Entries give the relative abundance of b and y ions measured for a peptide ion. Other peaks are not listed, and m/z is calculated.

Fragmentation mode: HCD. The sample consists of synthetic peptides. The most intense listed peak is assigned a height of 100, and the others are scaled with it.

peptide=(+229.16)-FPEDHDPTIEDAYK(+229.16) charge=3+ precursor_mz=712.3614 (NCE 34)
(376.2757,24) (y1+)
(377.2386,17) (b1+)
(428.2136,18) (b5++)
(485.7270,100) (b6++)
(534.2534,9) (b7++)
(539.3391,27) (y2+)
(583.3187,8) (y8++)
(584.7772,16) (b8++)
(603.3340,9) (b3+)
(610.3762,31) (y3+)
(641.3193,2) (b9++)
(705.8406,4) (b10++)
(718.3609,35) (b4+)
(725.4031,26) (y4+)
(763.3541,7) (b11++)
(798.8726,2) (b12++)
(854.4457,32) (y5+)
(880.4043,1) (b13++)
(967.5298,11) (y6+)
(970.4468,24) (b6+)
(1068.5775,4) (y7+)
(1165.6302,14) (y8+)
(1280.6571,1) (y9+)

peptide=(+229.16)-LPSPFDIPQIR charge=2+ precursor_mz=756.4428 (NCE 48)
(175.1190,53) (y1+)
(288.2030,11) (y2+)
(343.2543,73) (b1+)
(416.2616,3) (y3+)
(440.3070,5) (b2+)
(513.3143,57) (y4+)
(527.3391,21) (b3+)
(626.3984,100) (y5+)
(741.4254,7) (y6+)
(771.4603,1) (b5+)
(886.4872,17) (b6+)
(888.4938,4) (y7+)
(985.5466,5) (y8+)
(999.5712,1) (b7+)
(1072.5786,2) (y9+)
(1169.6313,9) (y10+)

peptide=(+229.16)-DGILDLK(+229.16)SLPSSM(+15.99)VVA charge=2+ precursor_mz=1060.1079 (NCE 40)
(189.1234,2) (y2+)
(345.1971,100) (b1+)
(402.2186,7) (b2+)
(515.3027,8) (b3+)
(628.3867,6) (b4+)
(650.8975,19) (b8++)
(707.4395,17) (b9++)
(743.4137,28) (b5+)
(755.9659,2) (b10++)
(799.4819,5) (b11++)
(842.9979,8) (b12++)
(856.4977,5) (b6+)
(916.5156,1) (b13++)
(1213.7556,3) (b7+)
(1300.7877,2) (b8+)
(1413.8717,1) (b9+)

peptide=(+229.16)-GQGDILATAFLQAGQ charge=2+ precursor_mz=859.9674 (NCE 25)
(147.0764,45) (y1+)
(204.0979,32) (y2+)
(275.1350,55) (y3+)
(403.1936,73) (y4+)
(516.2776,41) (y5+)
(587.2986,18) (b4+)
(663.3461,23) (y6+)
(700.3827,32) (b5+)
(734.3832,9) (y7+)
(813.4668,50) (b6+)
(835.4308,9) (y8+)
(884.5039,77) (b7+)
(906.4680,5) (y9+)
(985.5516,50) (b8+)
(1056.5887,91) (b9+)
(1203.6571,100) (b10+)
(1316.7412,86) (b11+)
(1444.7998,41) (b12+)
(1515.8369,5) (b13+)
(1572.8583,5) (b14+)

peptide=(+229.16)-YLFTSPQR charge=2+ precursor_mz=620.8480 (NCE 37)
(175.1190,96) (y1+)
(393.2336,100) (b1+)
(400.2303,30) (y3+)
(487.2623,17) (y4+)
(506.3176,79) (b2+)
(588.3100,30) (y5+)
(653.3860,60) (b3+)
(735.3784,50) (y6+)
(754.4337,65) (b4+)
(841.4657,86) (b5+)
(848.4625,80) (y7+)
(1066.5770,24) (b7+)

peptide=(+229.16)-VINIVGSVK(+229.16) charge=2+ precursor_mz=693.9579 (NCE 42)
(329.2386,100) (b1+)
(376.2757,50) (y1+)
(442.3227,35) (b2+)
(475.3441,14) (y2+)
(556.3656,71) (b3+)
(562.3762,13) (y3+)
(619.3976,44) (y4+)
(669.4497,28) (b4+)
(718.4661,26) (y5+)
(768.5181,12) (b5+)
(825.5396,7) (b6+)
(831.5501,7) (y6+)
(912.5716,7) (b7+)
(945.5930,10) (y7+)
(1011.6400,1) (b8+)
(1058.6771,8) (y8+)

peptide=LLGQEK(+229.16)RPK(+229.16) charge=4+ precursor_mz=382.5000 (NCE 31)
(227.1754,2) (b2+)
(329.5674,8) (y4+++)
(372.5815,1) (y5+++)
(376.2757,3) (y1+)
(415.2677,2) (y6+++)
(434.2749,100) (y7+++)
(471.9696,72) (y8+++)
(473.3285,6) (y2+)

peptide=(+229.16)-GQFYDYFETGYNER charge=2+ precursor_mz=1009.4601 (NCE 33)
(175.1190,51) (y1+)
(287.1917,26) (b1+)
(304.1616,8) (y2+)
(415.2502,46) (b2+)
(418.2045,6) (y3+)
(562.3187,30) (b3+)
(581.2678,4) (y4+)
(638.2892,13) (y5+)
(725.3820,20) (b4+)
(739.3369,41) (y6+)
(840.4089,100) (b5+)
(868.3795,11) (y7+)
(1003.4723,33) (b6+)
(1015.4479,15) (y8+)
(1150.5406,15) (b7+)
(1178.5112,56) (y9+)
(1279.5833,17) (b8+)
(1293.5382,13) (y10+)
(1380.6310,5) (b9+)
(1437.6525,5) (b10+)
(1456.6016,8) (y11+)
(1600.7157,2) (b11+)
(1603.6699,5) (y12+)
(1714.7587,2) (b12+)
(1843.8013,2) (b13+)

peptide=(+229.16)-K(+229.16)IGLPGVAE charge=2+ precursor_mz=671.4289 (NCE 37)
(148.0604,10) (y1+)
(219.0975,13) (y2+)
(318.1660,1) (y3+)
(435.8125,60) (b4++)
(472.2402,18) (y5+)
(484.3389,7) (b5++)
(512.8496,100) (b6++)
(562.3838,33) (b7++)
(587.4281,12) (b1+)
(597.9023,12) (b8++)
(700.5121,4) (b2+)
(757.5336,15) (b3+)
(870.6177,15) (b4+)
(1024.6919,5) (b6+)
(1123.7604,1) (b7+)

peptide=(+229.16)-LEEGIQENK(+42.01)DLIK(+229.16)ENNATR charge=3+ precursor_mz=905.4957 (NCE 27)
(175.1190,21) (y1+)
(276.1666,3) (y2+)
(343.2543,21) (b1+)
(347.2037,2) (y3+)
(461.2467,27) (y4+)
(472.2969,20) (b2+)
(531.2987,7) (y7++)
(575.2896,16) (y5+)
(587.8407,7) (y8++)
(601.3395,20) (b3+)
(644.3828,100) (y9++)
(656.8510,9) (b9++)
(658.3609,8) (b4+)
(701.8962,5) (y10++)
(704.3322,8) (y6+)
(771.4450,15) (b5+)
(786.9490,6) (y11++)
(843.9705,20) (y12++)
(899.5035,59) (b6+)
(908.4918,4) (y13++)
(972.5211,8) (y14++)
(1006.0775,8) (b13++)
(1028.5461,9) (b7+)
(1057.5739,11) (y16++)
(1061.5901,7) (y7+)
(1070.5988,14) (b14++)
(1122.0951,11) (y17++)
(1184.6416,4) (b16++)
(1186.6163,8) (y18++)
(1270.6841,10) (b18++)
(1287.7582,3) (y9+)
(1427.7216,16) (b10+)